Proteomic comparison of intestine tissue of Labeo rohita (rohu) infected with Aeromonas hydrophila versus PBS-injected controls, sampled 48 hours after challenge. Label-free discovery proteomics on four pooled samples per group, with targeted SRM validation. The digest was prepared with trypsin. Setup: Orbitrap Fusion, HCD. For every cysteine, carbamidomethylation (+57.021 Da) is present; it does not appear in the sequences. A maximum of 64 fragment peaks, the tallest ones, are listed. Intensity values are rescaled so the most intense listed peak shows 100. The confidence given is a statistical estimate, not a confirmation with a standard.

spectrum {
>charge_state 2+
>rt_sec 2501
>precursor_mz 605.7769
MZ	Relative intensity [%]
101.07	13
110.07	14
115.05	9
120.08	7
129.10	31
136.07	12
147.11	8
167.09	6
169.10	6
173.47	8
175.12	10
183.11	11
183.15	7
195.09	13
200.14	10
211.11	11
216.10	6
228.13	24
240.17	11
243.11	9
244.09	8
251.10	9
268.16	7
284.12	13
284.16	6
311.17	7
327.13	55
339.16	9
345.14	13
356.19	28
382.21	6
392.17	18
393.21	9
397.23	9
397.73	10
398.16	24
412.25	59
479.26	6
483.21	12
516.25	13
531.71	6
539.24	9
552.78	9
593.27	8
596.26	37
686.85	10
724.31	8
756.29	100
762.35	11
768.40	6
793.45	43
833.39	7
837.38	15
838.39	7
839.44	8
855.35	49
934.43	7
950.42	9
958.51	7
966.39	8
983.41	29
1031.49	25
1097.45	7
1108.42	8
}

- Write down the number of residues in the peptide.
  10 residues long.

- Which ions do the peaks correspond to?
  101.07: imm Q; 120.08: imm F; 175.12: y1; 200.14: a2; 211.11: b2-NH3; 228.13: b2; 339.16: b3-NH3; 356.19: b3; 392.17: y3; 539.24: y4; 596.26: y5; 756.29: y6; 855.35: y7; 966.39: y8-NH3; 983.41: y8; 1097.45: y9

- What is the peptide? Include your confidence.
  {"LNQVCGFGCR": 0.99}

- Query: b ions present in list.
  b2 and b3.

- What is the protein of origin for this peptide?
  protein O-GlcNAcase (ROHU_036697, A0A498MT67), residues 1115 to 1124.

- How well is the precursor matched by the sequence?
  +0.8 ppm, based on a calculated m/z of 605.7764.

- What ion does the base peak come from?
  The ion at m/z 756.29 is y6, corresponding to the last 6 residues (CGFGCR), charge 1+.